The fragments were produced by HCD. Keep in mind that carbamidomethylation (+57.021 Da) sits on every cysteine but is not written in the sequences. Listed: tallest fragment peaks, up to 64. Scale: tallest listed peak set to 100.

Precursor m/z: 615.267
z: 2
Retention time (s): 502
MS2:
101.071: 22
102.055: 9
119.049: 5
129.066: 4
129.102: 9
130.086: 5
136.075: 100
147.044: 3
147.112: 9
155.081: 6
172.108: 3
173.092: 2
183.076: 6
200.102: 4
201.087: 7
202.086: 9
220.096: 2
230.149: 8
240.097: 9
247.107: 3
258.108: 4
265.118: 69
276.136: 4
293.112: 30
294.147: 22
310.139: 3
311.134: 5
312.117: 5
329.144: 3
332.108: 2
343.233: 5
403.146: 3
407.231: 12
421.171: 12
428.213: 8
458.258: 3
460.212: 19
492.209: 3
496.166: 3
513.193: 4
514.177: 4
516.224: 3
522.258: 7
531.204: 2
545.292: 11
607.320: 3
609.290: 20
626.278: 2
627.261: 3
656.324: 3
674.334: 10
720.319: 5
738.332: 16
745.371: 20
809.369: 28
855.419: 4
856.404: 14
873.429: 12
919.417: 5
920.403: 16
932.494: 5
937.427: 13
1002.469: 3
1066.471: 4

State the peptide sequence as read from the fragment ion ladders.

Charge 2+ and m/z 615.267 put the neutral mass of the precursor at 1228.519 Da.

y series, read from the C-terminus, starting from water plus a proton (19.018):
y1 147.112: +128.094 = K
y2 294.147: +147.035 = M(+15.99)
y3 407.231: +113.084 = L/I
y4 522.258: +115.027 = D
y5 609.290: +87.032 = S
y6 738.332: +129.042 = E
y7 809.369: +71.037 = A
y8 937.427: +128.058 = Q
y9 1066.471: +129.044 = E
Last y ion to MH+: 163.06 = Y

The b series is read from the N-terminus and starts from a proton (1.007):
b2 293.112: +292.105 = possibly E + Y
b3 421.171: +128.059 = Q
b4 492.209: +71.038 = A

The sequence assigned to this spectrum is YEQAESDIM[Oxidation]K, and its computed mass is 1228.528 Da. The mass differences alone cannot distinguish L from I.

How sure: very likely
Fragment matches:
101.07 → imm(Q)
102.06 → imm(E)
129.10 → y1-H2O
130.09 → y1-NH3
136.08 → imm(Y)
147.11 → y1
172.11 → int QA-CO
173.09 → int AE-CO
183.08 → int AE-H2O
200.10 → int QA
201.09 → int AE
230.15 → y2-CH4SO
240.10 → int EQ-H2O
258.11 → int EQ
265.12 → a2
276.14 → y2-H2O
293.11 → b2
294.15 → y2
311.13 → int EQA-H2O
329.14 → int EQA
332.11 → int ESD
343.23 → y3-CH4SO
403.15 → int AESD
407.23 → y3
421.17 → b3
458.26 → y4-CH4SO
460.21 → y8-H2O++
492.21 → b4
522.26 → y4
545.29 → y5-CH4SO
609.29 → y5
674.33 → y6-CH4SO
720.32 → y6-H2O
738.33 → y6
745.37 → y7-CH4SO
809.37 → y7
873.43 → y8-CH4SO
919.42 → y8-H2O
920.40 → y8-NH3
937.43 → y8
1002.47 → y9-CH4SO
1066.47 → y9